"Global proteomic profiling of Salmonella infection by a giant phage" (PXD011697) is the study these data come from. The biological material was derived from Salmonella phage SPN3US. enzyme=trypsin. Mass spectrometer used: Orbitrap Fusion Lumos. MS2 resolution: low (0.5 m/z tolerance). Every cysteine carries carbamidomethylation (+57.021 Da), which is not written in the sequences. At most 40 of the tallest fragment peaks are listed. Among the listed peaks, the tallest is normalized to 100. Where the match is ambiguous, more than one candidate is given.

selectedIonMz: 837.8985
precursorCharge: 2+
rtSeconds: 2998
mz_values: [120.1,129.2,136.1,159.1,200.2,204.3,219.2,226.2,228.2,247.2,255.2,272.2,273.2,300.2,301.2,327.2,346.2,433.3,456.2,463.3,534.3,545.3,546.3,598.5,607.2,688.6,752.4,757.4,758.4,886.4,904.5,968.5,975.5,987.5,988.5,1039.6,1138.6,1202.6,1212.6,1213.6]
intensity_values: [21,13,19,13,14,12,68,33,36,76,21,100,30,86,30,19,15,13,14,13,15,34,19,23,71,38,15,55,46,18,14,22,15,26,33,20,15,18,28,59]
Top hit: WLYPQTEPDQQNR
Reliability: 0.99
Modifications: none; Elemental formula: C74H107N21O24; Error: +1.6 ppm; Matched intensity: 40%; Backbone bonds with an ion: 6 of 12; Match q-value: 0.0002; Source protein: Uncharacterized protein (SPN3US_0029, G5DEC2); Measured neutral mass: 1673.782 Da; Order not shown by the fragments: W1-L2, P4-Q5, P8-D9, Q10-R13
What each peak is: 272.2 a2 | 300.2 b2 | 607.2 y10 2+ | 757.4 y6 | 688.6 y11 2+ or b5 | 545.3 y4 | 1212.6 y10 | 987.5 y8 | 136.1 Y immonium | 886.4 y7 | 463.3 b3